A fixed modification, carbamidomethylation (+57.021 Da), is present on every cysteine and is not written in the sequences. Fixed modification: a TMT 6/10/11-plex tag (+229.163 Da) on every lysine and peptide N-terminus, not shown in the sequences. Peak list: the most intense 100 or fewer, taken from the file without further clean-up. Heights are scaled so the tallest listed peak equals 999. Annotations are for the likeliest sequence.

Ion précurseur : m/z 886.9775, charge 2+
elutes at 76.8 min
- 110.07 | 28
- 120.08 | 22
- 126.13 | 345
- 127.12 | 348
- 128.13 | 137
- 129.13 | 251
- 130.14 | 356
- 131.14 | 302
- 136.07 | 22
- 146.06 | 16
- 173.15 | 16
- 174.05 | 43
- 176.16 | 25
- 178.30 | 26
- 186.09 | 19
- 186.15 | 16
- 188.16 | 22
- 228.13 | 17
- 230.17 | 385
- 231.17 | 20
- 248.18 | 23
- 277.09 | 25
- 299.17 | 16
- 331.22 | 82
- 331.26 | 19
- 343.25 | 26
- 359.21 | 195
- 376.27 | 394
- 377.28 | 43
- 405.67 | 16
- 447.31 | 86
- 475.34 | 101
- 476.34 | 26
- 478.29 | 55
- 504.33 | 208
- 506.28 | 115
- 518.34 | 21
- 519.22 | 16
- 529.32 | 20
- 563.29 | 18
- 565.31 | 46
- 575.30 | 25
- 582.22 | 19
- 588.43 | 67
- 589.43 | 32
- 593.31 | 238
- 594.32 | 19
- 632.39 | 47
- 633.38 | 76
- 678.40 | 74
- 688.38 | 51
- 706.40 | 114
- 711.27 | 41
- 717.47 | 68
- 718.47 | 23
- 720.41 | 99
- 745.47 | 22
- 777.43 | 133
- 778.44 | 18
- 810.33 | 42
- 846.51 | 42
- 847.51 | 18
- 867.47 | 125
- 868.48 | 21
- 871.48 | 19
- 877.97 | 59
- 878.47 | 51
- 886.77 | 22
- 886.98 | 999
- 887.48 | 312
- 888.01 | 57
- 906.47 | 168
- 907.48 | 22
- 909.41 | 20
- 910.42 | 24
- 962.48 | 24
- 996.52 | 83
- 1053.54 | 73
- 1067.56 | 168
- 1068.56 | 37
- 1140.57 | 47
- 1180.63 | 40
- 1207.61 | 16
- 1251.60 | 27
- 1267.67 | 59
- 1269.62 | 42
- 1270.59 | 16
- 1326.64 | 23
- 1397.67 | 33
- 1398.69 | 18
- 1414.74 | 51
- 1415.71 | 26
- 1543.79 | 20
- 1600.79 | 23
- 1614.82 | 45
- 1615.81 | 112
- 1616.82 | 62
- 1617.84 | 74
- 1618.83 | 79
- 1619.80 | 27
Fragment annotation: imm F at 120.08 | reporter ion at 126.13 | reporter ion at 127.12 | reporter ion at 128.13 | reporter ion at 129.13 | reporter ion at 130.14 | reporter ion at 131.14 | whole tag at 230.17 | whole tag iso1 at 231.17 | a1 at 331.22 | b1 at 359.21 | y1 at 376.27 | y1 iso1 at 377.28 | y2 at 447.31 | a2 at 478.29 | y3 at 504.33 | b2 at 506.28 | a3 at 565.31 | b3-H2O at 575.30 | b3 at 593.31 | b3 iso1 at 594.32 | y4 at 633.38 | a4 at 678.40 | b4-H2O at 688.38 | b4 at 706.40 | y5 at 720.41 | b5 at 777.43 | b5 iso1 at 778.44 | y6 at 867.47 | y6 iso1 at 868.48 | p-H2O++ at 877.97 | a6 at 878.47 | p++ at 886.98 | p++ iso1 at 887.48 | b6 at 906.47 | b6 iso1 at 907.48 | y7 at 996.52 | b7 at 1053.54 | y8 at 1067.56 | y8 iso1 at 1068.56 | b8 at 1140.57 | y9 at 1180.63 | b9-H2O at 1251.60 | y10 at 1267.67 | b9 at 1269.62 | b10 at 1326.64 | b11 at 1397.67 | y11 at 1414.74
Sequences that fit: {"EFSIAEFSEGAK": "firm, 99%"}
Mods: only the fixed ones | Molecular formula: C75[13C]8H127N15[15N]2O25 | Calculated monoisotopic mass: 1771.9398 Da | Intensity explained: 80% | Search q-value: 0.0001 | From protein: m-AAA protease-interacting protein 1, mitochondrial (Maip1, Q8BHE8) | Location: 138-149 | Taxon: Mus musculus | Order taken from the database: none

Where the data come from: Species in the dataset: Homo sapiens and Mus musculus. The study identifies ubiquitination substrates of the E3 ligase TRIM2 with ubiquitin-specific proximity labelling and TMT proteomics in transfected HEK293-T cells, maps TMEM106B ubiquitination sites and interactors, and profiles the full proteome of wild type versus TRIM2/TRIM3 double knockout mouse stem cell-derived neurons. Conditions of this sample: method: TMT isobaric labelling, high pH reversed-phase fractionation, nanoLC-MS/MS DDA; fraction: fraction 11. Proteins were proteolysed with trypsin. Fragmentation: HCD.